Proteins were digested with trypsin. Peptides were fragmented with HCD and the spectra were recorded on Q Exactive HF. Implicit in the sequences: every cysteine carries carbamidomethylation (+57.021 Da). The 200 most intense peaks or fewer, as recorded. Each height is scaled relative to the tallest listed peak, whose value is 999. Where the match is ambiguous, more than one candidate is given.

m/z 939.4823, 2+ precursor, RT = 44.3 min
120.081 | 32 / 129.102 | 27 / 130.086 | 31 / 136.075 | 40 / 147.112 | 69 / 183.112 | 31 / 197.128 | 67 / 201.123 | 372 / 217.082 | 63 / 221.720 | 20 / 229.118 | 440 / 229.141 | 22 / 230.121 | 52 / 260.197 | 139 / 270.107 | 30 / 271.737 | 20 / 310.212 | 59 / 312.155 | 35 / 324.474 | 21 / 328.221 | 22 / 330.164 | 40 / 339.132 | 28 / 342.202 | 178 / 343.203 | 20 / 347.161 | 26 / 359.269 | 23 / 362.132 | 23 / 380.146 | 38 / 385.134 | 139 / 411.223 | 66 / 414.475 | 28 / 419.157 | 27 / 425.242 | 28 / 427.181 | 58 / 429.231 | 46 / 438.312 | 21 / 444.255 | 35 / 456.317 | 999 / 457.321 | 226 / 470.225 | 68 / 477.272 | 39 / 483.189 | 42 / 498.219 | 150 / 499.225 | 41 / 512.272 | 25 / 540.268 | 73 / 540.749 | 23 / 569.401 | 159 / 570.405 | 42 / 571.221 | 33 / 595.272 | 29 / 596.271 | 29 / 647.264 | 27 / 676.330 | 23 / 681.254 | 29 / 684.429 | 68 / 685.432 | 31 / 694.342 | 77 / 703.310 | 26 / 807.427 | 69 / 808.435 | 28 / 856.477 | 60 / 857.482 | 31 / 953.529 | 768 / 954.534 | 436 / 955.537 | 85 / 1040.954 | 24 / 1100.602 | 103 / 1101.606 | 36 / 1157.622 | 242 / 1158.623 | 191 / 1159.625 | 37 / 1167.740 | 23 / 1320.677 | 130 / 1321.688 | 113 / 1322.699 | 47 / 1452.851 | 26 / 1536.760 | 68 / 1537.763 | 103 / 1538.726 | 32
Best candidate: DLLSEYGFPGDDIPVIK
P(correct): 99%
Could also be: none
Molecular formula: C87H132N18O28
Calculated monoisotopic mass: 1876.9458 Da
Precursor mass error: +2.2 ppm
Intensity explained: 87%
Cleavages seen: 14 of 16
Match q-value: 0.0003
Precursor neutral mass: 1876.950 Da
What each peak is: 120.081 = imm F, 129.102 = y1-H2O, 130.086 = y1-NH3, 136.075 = imm Y, 147.112 = y1, 197.128 = internal PV, 201.123 = a2, 217.082 = internal SE, 229.118 = b2, 230.121 = b2 isotope, 260.197 = y2, 270.107 = internal PGD, 310.212 = internal IPV, 312.155 = internal LSE-H2O, 330.164 = internal LSE, 342.202 = b3, 343.203 = b3 isotope, 359.269 = y3, 362.132 = internal SEY-H2O, 380.146 = internal SEY, 385.134 = internal PGDD, 411.223 = b4-H2O, 425.242 = internal DIPV, 429.231 = b4, 456.317 = y4, 457.321 = y4 isotope, 477.272 = y9²⁺, 498.219 = internal PGDDI, 499.225 = internal PGDDI isotope, 540.268 = b5-H2O, 569.401 = y5, 570.405 = y5 isotope, 595.272 = internal PGDDIP, 684.429 = y6, 685.432 = y6 isotope, 856.477 = y8, 857.482 = y8 isotope, 953.529 = y9, 954.534 = y9 isotope, 955.537 = y9 2nd isotope, 1100.602 = y10, 1101.606 = y10 isotope, 1157.622 = y11, 1158.623 = y11 isotope, 1159.625 = y11 2nd isotope, 1320.677 = y12, 1321.688 = y12 isotope, 1322.699 = y12 2nd isotope, 1536.760 = y14, 1537.763 = y14 isotope